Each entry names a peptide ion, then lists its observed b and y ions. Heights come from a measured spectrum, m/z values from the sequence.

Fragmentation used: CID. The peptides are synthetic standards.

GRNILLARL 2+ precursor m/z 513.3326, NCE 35
214.130	15	b_2
288.203	4	y_2
293.208	1	y_5++
328.173	13	b_3
334.216	2	b_6++
359.240	21	y_3
369.735	5	b_7++
406.771	9	y_7++
441.257	13	b_4
447.785	100	b_8++
472.324	48	y_4
484.822	25	y_8++
554.341	25	b_5
585.408	62	y_5
667.425	45	b_6
698.492	26	y_6
738.462	42	b_7
812.535	52	y_7
894.563	7	b_8

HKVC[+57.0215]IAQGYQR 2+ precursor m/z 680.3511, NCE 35
266.161	17	b_2
303.178	3	y_2
319.676	1	b_5++
355.194	1	b_6++
365.230	10	b_3
418.225	1	y_7++
466.241	2	y_3
498.240	1	y_8++
523.262	14	y_4
525.260	2	b_4
529.266	1	b_9++
547.774	1	y_9++
611.822	66	y_10++
638.344	12	b_5
651.321	14	y_5
709.381	7	b_6
722.358	23	y_6
835.442	12	y_7
837.440	9	b_7
894.461	1	b_8
995.473	62	y_8
1057.525	4	b_9
1094.541	100	y_9
1185.583	6	b_10
1222.636	4	y_10

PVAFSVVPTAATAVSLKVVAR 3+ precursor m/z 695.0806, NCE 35
197.128	1	b_2
246.156	1	y_2
268.166	8	b_3
343.240	1	y_6++
345.224	1	y_3
415.234	7	b_4
436.290	5	y_8++
444.293	3	y_4
471.808	1	y_9++
502.266	5	b_5
522.332	1	y_10++
557.851	1	y_11++
572.388	3	y_5
593.369	4	y_12++
601.334	6	b_6
643.893	2	y_13++
685.472	3	y_6
692.420	1	y_14++
700.403	1	b_7
741.954	49	y_15++
772.504	6	y_7
791.488	31	y_16++
797.456	1	b_8
820.475	1	b_17++
835.004	60	y_17++
870.009	1	b_18++
871.572	5	y_8
898.503	1	b_9
908.538	45	y_18++
919.543	1	b_19++
942.609	3	y_9
944.057	100	y_19++
955.062	1	b_20++
969.540	1	b_10
1040.578	1	b_11
1043.657	3	y_10
1114.694	2	y_11
1141.625	1	b_12
1185.731	1	y_12
1212.662	1	b_13
1286.779	1	y_13
1311.731	1	b_14
1383.832	5	y_14
1482.900	1	y_15

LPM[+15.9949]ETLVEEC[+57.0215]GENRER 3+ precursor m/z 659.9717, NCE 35
211.144	2	b_2
230.635	1	y_3++
287.656	3	y_4++
304.162	1	y_2
352.178	1	y_5++
358.180	1	b_3
380.688	1	y_6++
460.704	16	y_7++
487.222	4	b_4
525.225	13	y_8++
574.306	1	y_4
588.270	4	b_5
639.281	100	y_10++
695.823	23	y_11++
701.354	2	b_6
703.348	1	y_5
746.346	41	y_12++
760.370	1	y_6
800.422	3	b_7
810.868	53	y_13++
837.877	1	b_14++
884.385	87	y_14++
902.398	6	b_15++
920.400	1	y_7
929.465	2	b_8
932.912	22	y_15++
1049.443	1	y_8
1058.507	1	b_9
1178.485	1	y_9
1218.538	1	b_10
1404.602	1	b_12
1518.645	1	b_13

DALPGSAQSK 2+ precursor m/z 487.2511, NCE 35
147.113	1	y_1
187.071	12	b_2
234.145	1	y_2
300.155	40	b_3
337.677	24	y_7++
362.203	1	y_3
394.219	10	y_8++
397.208	1	b_4
429.738	1	y_9++
433.241	1	y_4
454.230	1	b_5
520.273	1	y_5
541.262	1	b_6
577.294	2	y_6
612.299	1	b_7
674.347	100	y_7
740.357	1	b_8
787.431	2	y_8
827.389	1	b_9
858.468	1	y_9

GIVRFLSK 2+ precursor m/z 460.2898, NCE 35
147.113	12	y_1
171.113	9	b_2
234.145	34	y_2
247.652	1	y_4++
270.181	1	b_3
287.179	1	b_5++
325.703	1	y_5++
343.721	1	b_6++
347.229	5	y_3
375.237	26	y_6++
387.237	2	b_7++
426.282	14	b_4
431.779	4	y_7++
494.297	9	y_4
573.351	11	b_5
650.398	14	y_5
686.435	100	b_6
749.467	34	y_6
773.467	77	b_7
862.551	1	y_7

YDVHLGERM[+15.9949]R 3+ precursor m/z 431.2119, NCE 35
175.119	2	y_1
239.631	3	y_3++
258.116	1	b_4++
279.098	28	b_2
304.153	1	y_4++
314.658	1	b_5++
322.154	1	y_2
332.663	15	y_5++
343.169	1	b_6++
378.166	6	b_3
389.205	28	y_6++
457.735	73	y_7++
478.255	2	y_3
485.741	1	b_8++
507.269	97	y_8++
515.225	7	b_4
559.258	2	b_9++
564.783	100	y_9++
607.298	1	y_4
628.309	4	b_5
664.320	1	y_5
685.330	1	b_6
777.404	1	y_6
814.373	1	b_7
914.463	1	y_7

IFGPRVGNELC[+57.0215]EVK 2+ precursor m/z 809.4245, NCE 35
246.181	13	y_2
261.160	2	b_2
318.181	2	b_3
364.216	1	b_7++
375.224	4	y_3
415.234	1	b_4
421.238	1	b_8++
485.759	5	b_9++
524.261	1	y_9++
535.254	20	y_4
542.301	7	b_10++
571.335	10	b_5
602.311	1	y_10++
622.316	8	b_11++
648.339	24	y_5
650.838	8	y_11++
670.404	20	b_6
679.348	52	y_12++
686.838	26	b_12++
727.425	12	b_7
736.372	14	b_13++
752.882	27	y_13++
777.381	43	y_6
841.468	10	b_8
891.424	4	y_7
948.445	17	y_8
970.510	63	b_9
1047.514	12	y_9
1083.595	63	b_10
1203.615	1	y_10
1243.625	23	b_11
1300.668	2	y_11
1357.689	14	y_12
1372.668	100	b_12
1471.736	53	b_13
1504.758	1	y_13

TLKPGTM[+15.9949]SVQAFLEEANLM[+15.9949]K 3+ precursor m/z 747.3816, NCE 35
249.158	1	b_5++
261.141	2	y_4++
294.148	12	y_2
343.234	8	b_3
361.181	1	y_6++
373.199	3	b_7++
407.232	16	y_3
416.715	2	b_8++
425.702	2	y_7++
440.287	2	b_4
466.250	4	b_9++
482.244	7	y_8++
497.308	1	b_5
521.275	100	y_4
530.279	8	b_10++
555.779	5	y_9++
591.297	6	y_10++
592.312	49	y_5
598.356	5	b_6
639.332	13	b_12++
655.326	27	y_11++
695.874	21	b_13++
704.861	19	y_12++
721.355	59	y_6
760.395	11	b_14++
824.916	24	b_15++
832.423	12	b_8
850.398	98	y_7
860.435	36	b_16++
872.418	3	y_15++
900.929	10	y_16++
931.492	20	b_9
949.455	62	y_17++
963.482	66	y_8
973.998	49	b_18++
1013.503	25	y_18++
1047.516	56	b_19++
1059.550	9	b_10
1070.045	1	y_19++
1110.550	29	y_9
1130.587	8	b_11
1181.587	18	y_10
1277.656	5	b_12
1309.646	11	y_11
1390.740	3	b_13
1408.714	1	y_12
1495.746	1	y_13
1719.862	1	b_16

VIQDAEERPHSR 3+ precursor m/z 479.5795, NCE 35
175.119	1	y_1
200.109	1	y_3++
213.160	7	b_2
248.635	1	y_4++
262.151	1	y_2
326.686	1	y_5++
341.218	2	b_3
391.207	3	y_6++
399.210	1	y_3
455.728	3	y_7++
456.245	3	b_4
471.238	2	b_8++
491.247	3	y_8++
496.263	1	y_4
519.764	1	b_9++
527.282	1	b_5
548.760	11	y_9++
588.294	1	b_10++
612.789	100	y_10++
631.810	1	b_11++
652.364	1	y_5
656.325	1	b_6
669.331	8	y_11++
781.406	1	y_6
785.368	1	b_7
941.469	1	b_8

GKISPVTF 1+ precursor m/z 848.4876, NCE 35
267.134	17	y_2
299.208	3	b_3
366.202	2	y_3
386.240	26	b_4
463.255	100	y_4
483.293	9	b_5
550.287	57	y_5
582.361	55	b_6
663.371	7	y_6
683.409	89	b_7
791.466	2	y_7

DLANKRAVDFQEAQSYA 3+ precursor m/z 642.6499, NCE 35
229.118	1	b_2
253.118	8	y_2
300.155	1	b_3
340.150	6	y_3
349.701	1	b_6++
385.219	1	b_7++
414.198	1	b_4
434.754	2	b_8++
468.209	4	y_4
492.267	4	b_9++
539.246	4	y_5
542.293	2	b_5
565.801	3	b_10++
629.831	10	b_11++
668.289	2	y_6
692.828	1	y_12++
694.352	14	b_12++
698.394	2	b_6
729.870	20	b_13++
756.876	3	y_13++
769.432	2	b_7
793.900	71	b_14++
796.347	3	y_7
813.897	3	y_14++
837.416	100	b_15++
849.416	5	y_15++
868.500	2	b_8
918.947	41	b_16++
943.416	1	y_8
983.527	1	b_9
1058.443	1	y_9
1130.595	1	b_10
1157.511	1	y_10
1228.548	1	y_11
1258.654	1	b_11
1387.696	1	b_12
1512.744	1	y_13

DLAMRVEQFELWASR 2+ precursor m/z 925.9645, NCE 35
262.151	1	y_2
300.155	1	b_3
333.188	1	y_3
431.196	1	b_4
472.237	1	b_8++
519.267	2	y_4
545.771	1	b_9++
583.285	1	y_9++
587.297	3	b_5
610.292	1	b_10++
632.352	10	y_5
666.834	1	b_11++
686.365	1	b_6
710.870	1	y_11++
759.874	1	b_12++
761.394	2	y_6
776.390	2	y_12++
795.393	1	b_13++
811.909	3	y_13++
815.408	9	b_7
838.909	1	b_14++
868.451	100	y_14++
908.462	9	y_7
943.467	2	b_8
1036.521	9	y_8
1090.535	1	b_9
1165.564	6	y_9
1219.578	10	b_10
1264.632	6	y_10
1332.662	4	b_11
1420.733	1	y_11
1518.741	2	b_12
1589.778	1	b_13
1676.810	2	b_14

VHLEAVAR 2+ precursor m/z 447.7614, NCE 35
175.119	1	y_1
237.135	54	b_2
246.156	2	y_2
275.653	1	b_5++
329.698	1	y_6++
345.224	2	y_3
350.219	21	b_3
360.706	1	b_7++
398.227	55	y_7++
416.262	8	y_4
479.261	4	b_4
545.304	29	y_5
550.298	2	b_5
649.367	2	b_6
658.388	100	y_6
720.404	1	b_7
795.447	1	y_7